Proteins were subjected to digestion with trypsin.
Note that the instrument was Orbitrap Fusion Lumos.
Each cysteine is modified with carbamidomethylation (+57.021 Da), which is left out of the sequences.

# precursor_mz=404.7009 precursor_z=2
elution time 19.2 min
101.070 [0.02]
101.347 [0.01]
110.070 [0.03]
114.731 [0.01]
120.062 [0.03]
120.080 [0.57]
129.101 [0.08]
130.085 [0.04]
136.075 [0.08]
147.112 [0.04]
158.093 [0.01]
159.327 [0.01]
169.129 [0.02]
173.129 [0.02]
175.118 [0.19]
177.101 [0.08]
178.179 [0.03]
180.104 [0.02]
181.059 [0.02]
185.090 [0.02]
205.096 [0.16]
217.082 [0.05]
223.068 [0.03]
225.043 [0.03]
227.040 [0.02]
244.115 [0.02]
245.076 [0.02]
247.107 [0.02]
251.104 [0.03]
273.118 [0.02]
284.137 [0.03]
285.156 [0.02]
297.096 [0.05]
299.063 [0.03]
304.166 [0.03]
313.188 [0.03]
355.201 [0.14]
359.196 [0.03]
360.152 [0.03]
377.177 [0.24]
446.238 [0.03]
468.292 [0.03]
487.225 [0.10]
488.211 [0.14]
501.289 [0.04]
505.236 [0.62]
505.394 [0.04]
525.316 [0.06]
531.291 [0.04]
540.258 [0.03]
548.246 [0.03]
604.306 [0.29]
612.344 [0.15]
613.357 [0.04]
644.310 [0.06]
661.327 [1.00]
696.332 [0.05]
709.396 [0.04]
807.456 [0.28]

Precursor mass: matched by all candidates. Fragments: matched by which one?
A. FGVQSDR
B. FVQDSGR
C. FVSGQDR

The answer is A, FGVQSDR.

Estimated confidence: 98%
Labelled peaks: 101.070 Q immonium; 120.080 F immonium; 158.093 y1-NH3; 175.118 y1; 177.101 a2; 205.096 b2; 244.115 y4-H2O++; 273.118 y2-NH3; 285.156 int GVQ; 304.166 b3; 360.152 y3-NH3; 377.177 y3; 487.225 y4-H2O; 488.211 y4-NH3; 505.236 y4; 604.306 y5; 661.327 y6